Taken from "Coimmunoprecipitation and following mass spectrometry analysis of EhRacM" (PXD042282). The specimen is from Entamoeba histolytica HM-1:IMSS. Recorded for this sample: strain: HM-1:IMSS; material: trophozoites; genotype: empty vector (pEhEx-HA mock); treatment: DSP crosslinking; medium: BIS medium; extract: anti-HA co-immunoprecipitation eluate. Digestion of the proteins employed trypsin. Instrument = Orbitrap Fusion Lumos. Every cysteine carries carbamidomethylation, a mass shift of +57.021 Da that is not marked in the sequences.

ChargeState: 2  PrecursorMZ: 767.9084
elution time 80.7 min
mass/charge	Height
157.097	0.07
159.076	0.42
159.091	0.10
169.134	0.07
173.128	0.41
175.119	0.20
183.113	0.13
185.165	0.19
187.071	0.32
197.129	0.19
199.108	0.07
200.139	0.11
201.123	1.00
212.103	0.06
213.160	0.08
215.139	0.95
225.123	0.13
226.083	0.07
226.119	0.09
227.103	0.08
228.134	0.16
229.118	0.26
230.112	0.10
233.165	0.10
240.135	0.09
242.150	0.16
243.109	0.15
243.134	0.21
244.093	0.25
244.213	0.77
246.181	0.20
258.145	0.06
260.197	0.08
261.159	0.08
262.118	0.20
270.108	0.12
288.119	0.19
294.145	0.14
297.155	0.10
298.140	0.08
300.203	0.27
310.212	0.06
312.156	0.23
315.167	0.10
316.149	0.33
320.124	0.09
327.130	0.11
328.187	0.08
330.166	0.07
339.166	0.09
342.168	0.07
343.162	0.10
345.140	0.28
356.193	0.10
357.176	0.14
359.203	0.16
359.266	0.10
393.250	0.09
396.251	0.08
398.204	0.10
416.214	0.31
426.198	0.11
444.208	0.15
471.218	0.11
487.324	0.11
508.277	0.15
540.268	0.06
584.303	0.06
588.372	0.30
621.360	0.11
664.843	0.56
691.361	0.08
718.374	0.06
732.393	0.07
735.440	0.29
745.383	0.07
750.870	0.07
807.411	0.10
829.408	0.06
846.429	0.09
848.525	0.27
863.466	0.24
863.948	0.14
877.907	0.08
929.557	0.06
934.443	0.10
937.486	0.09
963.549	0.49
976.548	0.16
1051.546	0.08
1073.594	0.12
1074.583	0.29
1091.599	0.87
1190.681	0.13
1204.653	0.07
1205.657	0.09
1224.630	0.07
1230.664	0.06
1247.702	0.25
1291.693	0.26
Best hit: TGEGVQDLFTQLVK
Chance of being right: 99%
Modifications: none | Chemical formula: C68H111N17O23 | Monoisotopic mass: 1533.8039 Da | Matched intensity: 27% | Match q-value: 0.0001 | Measured neutral mass: 1533.802 Da
Interpreted peaks: 159.076 = b2+ | 226.083 = internal GEG-H2O | 244.093 = internal GEG | 246.181 = y2+ | 270.108 = b3-H2O+ | 288.119 = b3+ | 327.130 = b4-H2O+ | 343.162 = internal VQD | 345.140 = b4+ | 357.176 = internal QDL | 359.266 = y3+ | 416.214 = a5+ | 426.198 = b5-H2O+ | 444.208 = b5+ | 487.324 = y4+ | 588.372 = y5+ | 735.440 = y6+ | 848.525 = y7+ | 963.549 = y8+ | 1073.594 = y9-H2O+ | 1074.583 = y9-NH3+ | 1190.681 = y10+ | 1230.664 = y11-NH3+ | 1247.702 = y11+